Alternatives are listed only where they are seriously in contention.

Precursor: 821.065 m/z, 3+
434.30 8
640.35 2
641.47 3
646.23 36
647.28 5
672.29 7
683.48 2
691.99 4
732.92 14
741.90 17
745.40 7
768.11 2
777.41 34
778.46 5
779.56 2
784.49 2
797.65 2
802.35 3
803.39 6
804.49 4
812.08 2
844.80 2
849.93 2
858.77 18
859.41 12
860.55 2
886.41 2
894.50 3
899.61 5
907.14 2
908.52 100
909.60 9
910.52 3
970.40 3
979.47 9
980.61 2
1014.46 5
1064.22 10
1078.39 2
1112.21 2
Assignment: THIQDNHDGTYTVAYVPDVPGR(+6) - 90%
Monoisotopic mass: 2460.1765 Da
Share of listed intensity explained: 74%
Bonds covered: 7 of 21
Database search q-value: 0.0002
Protein match: Filamin-A (Flna, Q8BTM8)
Peak annotations: 434.30 = y4, 646.23 = y6, 647.28 = y6 13C, 672.29 = y12++, 732.92 = b13-H2O++, 745.40 = y7, 777.41 = b14++, 849.93 = b15-H2O++, 858.77 = b15++, 908.52 = y8, 909.60 = y8 13C, 979.47 = y9, 980.61 = y9 13C, 1014.46 = b18++, 1064.22 = b19++

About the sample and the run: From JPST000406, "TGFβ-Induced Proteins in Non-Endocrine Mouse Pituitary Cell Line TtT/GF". The sample material stems from Mus musculus. Sample details: strain: TtT/GF; material: cultured cells; silac mix: vehicle (light) and TGFβ (heavy); fraction: fraction 8. Digestion: trypsin. Instrument | LTQ Orbitrap. Expect fragment mass errors of up to 0.5 m/z.